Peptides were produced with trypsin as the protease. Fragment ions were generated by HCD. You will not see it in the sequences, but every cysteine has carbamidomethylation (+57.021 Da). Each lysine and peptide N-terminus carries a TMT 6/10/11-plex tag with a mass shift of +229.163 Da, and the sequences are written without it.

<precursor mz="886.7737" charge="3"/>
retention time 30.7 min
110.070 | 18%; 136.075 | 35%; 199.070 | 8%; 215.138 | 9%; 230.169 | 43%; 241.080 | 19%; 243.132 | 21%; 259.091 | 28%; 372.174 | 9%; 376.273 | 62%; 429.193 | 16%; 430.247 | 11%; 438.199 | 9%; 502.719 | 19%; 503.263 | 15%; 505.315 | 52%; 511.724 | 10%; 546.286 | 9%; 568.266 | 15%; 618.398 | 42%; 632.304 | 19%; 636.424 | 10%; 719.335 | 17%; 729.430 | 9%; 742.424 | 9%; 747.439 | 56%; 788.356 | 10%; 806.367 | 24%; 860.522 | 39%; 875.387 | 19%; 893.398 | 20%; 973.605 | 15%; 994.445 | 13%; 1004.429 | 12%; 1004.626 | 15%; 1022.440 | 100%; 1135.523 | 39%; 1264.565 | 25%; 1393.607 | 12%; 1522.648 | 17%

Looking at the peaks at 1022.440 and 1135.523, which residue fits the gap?
The residue mass of leucine or isoleucine (L/I) is 113.084, which matches the gap of 113.083.

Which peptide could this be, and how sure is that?
1) ASDESSSELEEEYLIELEK: very high

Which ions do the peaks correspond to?
376.273 y1 | 505.315 y2 | 618.398 y3 | 747.439 y4 | 860.522 y5 | 973.605 y6 | 503.263 b3 | 632.304 b4 | 719.335 b5 | 806.367 b6 | 893.398 b7 | 1022.440 b8 | 1135.523 b9 | 1264.565 b10 | 1393.607 b11 | 1522.648 b12 | 729.430 y4-H2O | 788.356 b6-H2O | 875.387 b7-H2O | 1004.429 b8-H2O | 994.445 a8 | 215.138 EL-CO internal | 241.080 EE-H2O internal | 243.132 EL internal | 259.091 EE internal | 372.174 ELE internal | 136.075 immonium Y | 230.169 whole tag

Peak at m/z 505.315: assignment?
The ion observed at m/z 505.315 is y2. It represents the last 2 residues (EK), charge 1+.

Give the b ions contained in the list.
b3, b4, b5, b6, b7, b8, b9, b10, b11 and b12.

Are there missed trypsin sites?
No.